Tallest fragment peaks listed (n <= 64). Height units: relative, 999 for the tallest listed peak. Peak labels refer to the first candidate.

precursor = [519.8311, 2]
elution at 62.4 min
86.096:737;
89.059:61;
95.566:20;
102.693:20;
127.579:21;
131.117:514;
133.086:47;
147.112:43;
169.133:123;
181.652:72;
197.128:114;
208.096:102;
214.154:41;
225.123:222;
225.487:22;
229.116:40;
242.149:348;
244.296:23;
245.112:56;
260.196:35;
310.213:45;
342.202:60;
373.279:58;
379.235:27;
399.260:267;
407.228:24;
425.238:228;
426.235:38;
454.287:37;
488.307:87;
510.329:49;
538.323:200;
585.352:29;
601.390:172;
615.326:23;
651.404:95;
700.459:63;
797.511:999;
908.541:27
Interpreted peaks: 86.10 is imm L/I; 147.11 is y1; 169.13 is internal-PV-CO; 197.13 is internal-PV; 214.15 is a2; 225.12 is b2-NH3; 229.12 is internal-ID; 242.15 is b2; 260.20 is y2; 310.21 is internal-PVI; 342.20 is internal-IDL; 373.28 is y3; 399.26 is y7++; 425.24 is internal-PVID; 454.29 is y8-H2O++; 488.31 is y4; 538.32 is internal-PVIDL; 601.39 is y5; 651.40 is internal-PVIDLL; 700.46 is y6; 797.51 is y7; 908.54 is y8-NH3
Proposed peptide: LQPVIDLLK (0.99)
Mods: none | Calculated monoisotopic mass: 1037.6485 Da | Explained intensity: 78% | Bond coverage: 7 of 8 | Precursor neutral mass: 1037.648 Da | Order not shown by the fragments: L1-Q2

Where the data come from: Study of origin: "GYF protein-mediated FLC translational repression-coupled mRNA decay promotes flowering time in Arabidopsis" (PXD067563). organism=Arabidopsis thaliana. Experimental condition: material: seedlings; time: 1 week old; genotype: wild type; treatment: GFP-Trap pull-down; extract: GFP-Trap immunoprecipitate, on-bead digest. The proteins underwent trypsin digestion. Peptides were fragmented with HCD and the spectra were recorded on Orbitrap Eclipse.